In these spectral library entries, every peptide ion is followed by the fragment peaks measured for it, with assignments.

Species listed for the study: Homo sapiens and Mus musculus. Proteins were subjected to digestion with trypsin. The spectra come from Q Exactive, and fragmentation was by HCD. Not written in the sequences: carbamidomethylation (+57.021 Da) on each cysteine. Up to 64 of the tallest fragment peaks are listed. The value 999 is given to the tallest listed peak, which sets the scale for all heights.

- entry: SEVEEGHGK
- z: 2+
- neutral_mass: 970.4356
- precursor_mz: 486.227
|peak_mz|norm. int.|assignment|
|---:|---:|---:|
|110.071|999|imm H|
|833.412|489||
|217.082|308|b2|
|476.733|295||
|225.098|268||
|175.119|260||
|189.087|255|a2|
|746.384|217||
|755.369|195|y7|
|129.102|182|y1-H2O|
|617.337|143||
|656.299|132|y6|
|147.113|131|y1|
|843.393|110||
|304.161|96||
|316.205|80||
|171.076|74||
|306.119|74||
|527.257|69|y5|
|197.103|65||
|546.300|64||
|697.356|64||
|610.322|63||
|127.050|62||
|158.093|60||
|468.231|57||
|130.086|55|y1-NH3|
|315.202|55||
|438.271|55||
|138.066|52||
|638.290|52|y6-H2O|
|154.049|51||
|173.055|50||
|133.043|45||
|310.174|43||
|156.076|42||
|477.729|41||
|204.133|40|y2|
|145.060|40||
|398.211|39|y4|
|378.185|38|y7 2+|
|286.148|37||
|698.346|35||
|357.187|34||
|403.227|34||
|631.262|34|b6|
|201.122|34||
|354.139|33||
|269.123|32||
|179.091|31||
|180.076|31||
|316.147|31|b3|
|195.087|30||
|246.155|30||
|425.174|30||
|399.701|29||
|275.206|29||
|815.392|28||
|798.388|28||
|274.101|27||
|112.087|27||
|835.405|27||
|475.258|27||
|548.228|26||
END
P(correct): 0.99

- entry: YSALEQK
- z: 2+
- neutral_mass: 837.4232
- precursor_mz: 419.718
|peak_mz|norm. int.|assignment|
|---:|---:|---:|
|136.076|999|imm Y|
|675.367|234|y6|
|223.108|215|a2|
|588.336|160|y5|
|201.123|143||
|129.102|140|y1-H2O|
|275.171|127|y2|
|258.145|122|y2-NH3|
|147.113|105|y1|
|386.204|103|y3-H2O|
|175.119|96||
|178.086|91||
|257.160|81|y2-H2O|
|261.156|80||
|517.298|79|y4|
|233.092|73|b2-H2O|
|424.219|72||
|251.102|63|b2|
|119.049|54||
|130.087|53|y1-NH3|
|404.215|50|y3|
|304.128|47|b3-H2O|
|595.314|46||
|204.134|42||
|185.129|40|AL internal|
|243.133|40|LE internal|
|401.203|39|SALE internal|
|272.160|39|SAL internal|
|410.223|36||
|110.071|33||
|120.081|33||
|133.061|32||
|102.055|32|imm E|
|101.071|32|imm Q|
|369.174|32||
|609.299|31||
|258.109|31|EQ internal|
|240.134|30||
|157.133|27|AL-CO internal|
|240.098|27|EQ-H2O internal|
|147.077|26||
|147.044|26||
|129.066|26||
|523.289|25||
|187.144|25||
|314.172|22|ALE internal|
|545.304|20||
|186.087|19||
|396.225|19||
|198.087|19||
|724.314|18||
|239.150|17||
|265.119|16||
|158.092|16||
|156.102|16||
|657.355|16|y6-H2O|
|159.076|16|SA internal|
|229.118|15||
|234.145|15||
|371.193|15|LEQ internal|
|685.350|15||
|199.071|15||
|663.331|15||
|244.093|14||
END
P(correct): 0.99

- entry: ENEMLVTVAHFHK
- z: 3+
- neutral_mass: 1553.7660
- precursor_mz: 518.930
|peak_mz|norm. int.|assignment|
|---:|---:|---:|
|129.102|999|y1-H2O|
|201.123|861||
|299.062|764||
|120.081|705|imm F|
|147.113|679|y1|
|839.453|657|y7|
|355.125|650|b3-H2O|
|393.141|588||
|185.165|562||
|226.082|561|b2-H2O|
|639.337|523|y5|
|102.055|517|a1|
|173.129|504||
|260.197|496||
|338.098|491||
|420.230|473|y7 2+|
|609.337|442||
|136.076|429||
|110.071|383|imm H|
|469.765|375|y8 2+|
|217.137|370||
|191.118|362||
|130.086|359|y1-NH3|
|738.407|300|y6|
|284.172|298|y2|
|509.788|288||
|245.132|287||
|375.131|275|NEM internal|
|181.061|249||
|249.098|248||
|213.160|246||
|568.300|245|y4|
|938.521|240|y8|
|209.056|240||
|261.090|239||
|200.139|238||
|244.093|217|b2|
|808.471|210||
|183.113|207||
|431.241|205|y3|
|143.118|199||
|285.135|196||
|310.103|194||
|229.118|193||
|266.161|189|y2-H2O|
|526.308|182|y9 2+|
|556.288|179||
|415.038|176||
|199.071|175||
|175.119|171||
|233.095|169||
|167.056|166||
|104.053|162|imm M|
|356.169|160|AHF internal|
|411.225|154|y7-H2O 2+|
|817.451|148||
|369.706|145|y6 2+|
|380.193|132||
|233.131|131||
|327.130|131||
|219.113|130||
|517.300|129|y9-H2O 2+|
|621.325|128||
|460.760|125|y8-H2O 2+|
END
P(correct): 0.99

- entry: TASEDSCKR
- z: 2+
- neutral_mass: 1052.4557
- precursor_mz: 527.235
|peak_mz|norm. int.|assignment|
|---:|---:|---:|
|881.378|999|y7|
|145.097|915|a2|
|441.193|748|y7 2+|
|463.241|686|y3|
|509.238|623||
|173.092|580|b2|
|147.113|539||
|364.190|459||
|276.156|388||
|363.186|368||
|665.303|365|y5|
|550.276|361|y4|
|413.198|360||
|258.144|355||
|129.102|342||
|476.712|322|y8 2+|
|363.135|295||
|267.108|283||
|794.348|211|y6|
|175.119|211|y1|
|518.228|210|parent-H2O 2+|
|381.193|148||
|130.087|142||
|395.190|138||
|262.139|137||
|234.096|135||
|248.160|133||
|233.092|132||
|432.187|127|y7-H2O 2+|
|133.061|124||
|136.076|117||
|217.083|112|SE internal|
|240.133|108||
|234.649|107||
|425.694|104||
|362.130|100||
|189.086|99|SE-CO internal|
|252.104|91||
|101.071|90||
|777.330|90||
|952.407|87|y8|
|381.142|86||
|102.055|85|imm E|
|242.113|83|b3-H2O|
|467.701|82|y8-H2O 2+|
|333.153|80|y5 2+|
|251.102|80||
|159.076|76|AS internal|
|510.232|75||
|388.668|74|y6-H2O 2+|
|863.353|72||
|238.123|70||
|332.107|70|SED internal|
|260.196|69||
|260.123|67|b3|
|397.675|66|y6 2+|
|280.085|65||
|110.071|63||
|300.114|60||
|131.818|60||
|346.179|60||
|230.148|58||
|199.070|58|SE-H2O internal|
|223.106|58||
END
P(correct): 0.99